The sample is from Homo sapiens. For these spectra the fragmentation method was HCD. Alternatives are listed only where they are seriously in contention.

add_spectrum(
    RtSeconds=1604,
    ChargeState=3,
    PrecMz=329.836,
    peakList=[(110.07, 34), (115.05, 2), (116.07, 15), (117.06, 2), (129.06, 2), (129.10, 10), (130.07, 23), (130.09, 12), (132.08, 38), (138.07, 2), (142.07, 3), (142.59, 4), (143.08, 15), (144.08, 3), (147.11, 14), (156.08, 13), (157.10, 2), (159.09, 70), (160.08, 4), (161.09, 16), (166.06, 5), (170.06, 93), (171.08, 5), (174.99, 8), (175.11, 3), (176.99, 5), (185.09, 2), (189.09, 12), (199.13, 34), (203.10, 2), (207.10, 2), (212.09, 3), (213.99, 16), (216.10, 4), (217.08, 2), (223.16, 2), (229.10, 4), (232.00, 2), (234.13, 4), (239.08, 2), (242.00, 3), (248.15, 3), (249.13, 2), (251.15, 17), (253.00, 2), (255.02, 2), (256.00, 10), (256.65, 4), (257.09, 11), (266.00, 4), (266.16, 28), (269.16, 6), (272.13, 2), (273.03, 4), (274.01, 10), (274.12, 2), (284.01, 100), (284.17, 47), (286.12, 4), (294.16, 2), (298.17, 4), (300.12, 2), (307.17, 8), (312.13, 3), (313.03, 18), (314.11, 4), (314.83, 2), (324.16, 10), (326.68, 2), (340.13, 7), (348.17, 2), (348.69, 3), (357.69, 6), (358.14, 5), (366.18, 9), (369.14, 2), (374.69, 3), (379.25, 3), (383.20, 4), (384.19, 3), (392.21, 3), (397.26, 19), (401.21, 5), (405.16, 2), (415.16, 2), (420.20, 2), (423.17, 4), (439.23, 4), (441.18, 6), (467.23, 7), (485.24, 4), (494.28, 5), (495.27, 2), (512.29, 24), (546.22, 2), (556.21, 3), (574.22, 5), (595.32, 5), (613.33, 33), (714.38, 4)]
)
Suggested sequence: WSTTDIHK [near certain, 99%]
Formula: C44H66N12O14
Protein: Glycogenin-2 (GYG2, O15488)
Residues: 207-214
Protein's organism: Homo sapiens
Precursor neutral mass: 986.486 Da
Order not fixed by the main ion series: none
Ions assigned: 110.07 (imm H), 129.10 (y1-H2O), 130.09 (y1-NH3), 142.59 (y2(2+)), 147.11 (y1), 159.09 (imm W), 199.13 (y3(2+)), 256.65 (y4(2+)), 266.16 (y2-H2O), 274.12 (b2), 284.17 (y2), 298.17 (y5-H2O(2+)), 307.17 (y5(2+)), 324.16 (prec-NH3(3+)), 348.69 (y6-H2O(2+)), 357.69 (y6(2+)), 366.18 (int. DIH), 379.25 (y3-H2O), 392.21 (y7-H2O(2+)), 397.26 (y3), 401.21 (y7(2+)), 405.16 (int. STTD), 467.23 (int. TDIH), 494.28 (y4-H2O), 512.29 (y4), 595.32 (y5-H2O), 613.33 (y5), 714.38 (y6)